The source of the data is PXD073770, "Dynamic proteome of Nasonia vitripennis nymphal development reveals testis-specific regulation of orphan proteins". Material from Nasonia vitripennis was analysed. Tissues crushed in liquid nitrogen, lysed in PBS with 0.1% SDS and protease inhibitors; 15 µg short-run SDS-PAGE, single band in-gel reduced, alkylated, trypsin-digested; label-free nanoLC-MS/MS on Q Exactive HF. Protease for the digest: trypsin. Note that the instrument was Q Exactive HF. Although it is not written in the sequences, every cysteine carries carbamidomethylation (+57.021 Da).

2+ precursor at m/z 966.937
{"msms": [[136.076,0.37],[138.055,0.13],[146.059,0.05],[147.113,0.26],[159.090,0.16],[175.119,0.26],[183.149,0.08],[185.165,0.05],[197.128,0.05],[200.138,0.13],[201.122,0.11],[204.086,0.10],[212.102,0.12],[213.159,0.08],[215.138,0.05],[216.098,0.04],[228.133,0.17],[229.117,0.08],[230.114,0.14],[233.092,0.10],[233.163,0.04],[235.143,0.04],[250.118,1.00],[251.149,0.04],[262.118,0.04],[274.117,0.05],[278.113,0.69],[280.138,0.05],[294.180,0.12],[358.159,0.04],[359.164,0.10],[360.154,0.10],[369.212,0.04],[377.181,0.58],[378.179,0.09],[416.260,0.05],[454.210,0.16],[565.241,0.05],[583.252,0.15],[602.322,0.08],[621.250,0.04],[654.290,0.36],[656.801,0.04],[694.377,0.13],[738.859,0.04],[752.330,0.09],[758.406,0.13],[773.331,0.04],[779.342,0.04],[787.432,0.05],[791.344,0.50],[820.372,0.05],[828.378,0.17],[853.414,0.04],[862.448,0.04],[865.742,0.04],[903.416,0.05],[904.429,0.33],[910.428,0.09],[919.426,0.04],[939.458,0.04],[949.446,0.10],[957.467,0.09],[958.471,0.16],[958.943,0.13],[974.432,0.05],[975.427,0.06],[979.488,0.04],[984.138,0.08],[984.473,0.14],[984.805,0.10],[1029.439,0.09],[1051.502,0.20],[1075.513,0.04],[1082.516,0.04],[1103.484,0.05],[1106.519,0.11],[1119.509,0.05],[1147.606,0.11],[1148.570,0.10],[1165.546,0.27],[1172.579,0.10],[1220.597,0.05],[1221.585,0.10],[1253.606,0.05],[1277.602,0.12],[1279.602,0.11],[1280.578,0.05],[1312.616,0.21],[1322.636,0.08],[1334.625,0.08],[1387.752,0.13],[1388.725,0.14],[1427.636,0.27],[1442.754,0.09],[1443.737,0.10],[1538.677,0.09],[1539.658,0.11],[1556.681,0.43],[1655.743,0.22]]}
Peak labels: 136.076 (Y immonium), 147.113 (y1), 201.122 (int. VE-CO), 229.117 (int. VE), 250.118 (a2), 251.149 (int. LH), 262.118 (int. FN), 278.113 (b2), 294.180 (y2), 360.154 (b3-NH3), 377.181 (b3), 454.210 (y3), 565.241 (y4-H2O), 583.252 (y4), 621.250 (b5), 654.290 (y5), 656.801 (y10 2+), 773.331 (y6-H2O), 791.344 (y6), 828.378 (y13 2+), 904.429 (y7), 1029.439 (b8), 1051.502 (y8), 1165.546 (y9), 1312.616 (y10), 1427.636 (y11), 1538.677 (y12-H2O), 1539.658 (y12-NH3), 1556.681 (y12), 1655.743 (y13)
Peptide matches:
* NYVEDFNFLHAECFK | 0.99
Mods: only the fixed ones
Calculated monoisotopic mass: 1931.8512 Da
Cleavages seen: 13 of 14
Source protein: Mannose-P-dolichol utilization defect 1 protein homolog (100119954, A0A7M7G573)
Protein positions: 20-34
Organism: Nasonia vitripennis
Neutral mass: 1931.859 Da
Residues the ladder does not order: N1-Y2